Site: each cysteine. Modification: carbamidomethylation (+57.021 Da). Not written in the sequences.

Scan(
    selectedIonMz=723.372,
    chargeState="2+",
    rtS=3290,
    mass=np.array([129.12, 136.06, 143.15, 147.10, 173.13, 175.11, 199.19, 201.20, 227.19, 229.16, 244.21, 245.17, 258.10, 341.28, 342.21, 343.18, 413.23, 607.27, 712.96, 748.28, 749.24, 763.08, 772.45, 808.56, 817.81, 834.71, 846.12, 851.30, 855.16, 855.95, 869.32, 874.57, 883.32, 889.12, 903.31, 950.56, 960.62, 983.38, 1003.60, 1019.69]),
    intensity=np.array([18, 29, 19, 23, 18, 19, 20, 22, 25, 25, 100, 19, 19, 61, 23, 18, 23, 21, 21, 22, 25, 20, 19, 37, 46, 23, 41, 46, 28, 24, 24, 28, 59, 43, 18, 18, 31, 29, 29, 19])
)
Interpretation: IDSFNSLYM[+15.9949]LVK, fairly confident, 90%
Mods: oxidation on M9
Elemental formula: C66H104N14O20S
Share of listed intensity explained: 20%
Protein: Exocyst complex component 1 (EXOC1, Q9NV70)
Position in protein: 604-615
Species: Homo sapiens
Labelled peaks:
| m/z | ion |
|---|---|
| 129.12 | y1-H2O |
| 136.06 | imm Y |
| 147.10 | y1 |
| 201.20 | a2 |
| 229.16 | b2 or y2-NH3 |
| 341.28 | y3-H2O |
| 869.32 | y7 |
| 983.38 | y8 |

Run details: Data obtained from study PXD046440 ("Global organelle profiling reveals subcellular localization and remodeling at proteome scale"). Species in the dataset: Homo sapiens and Human coronavirus OC43. Experimental condition: strain: HEK293; material: cells. Protease: trypsin. Fragment spectra were generated by HCD and measured on Orbitrap Fusion Lumos. Expect fragment mass errors of up to 0.5 m/z.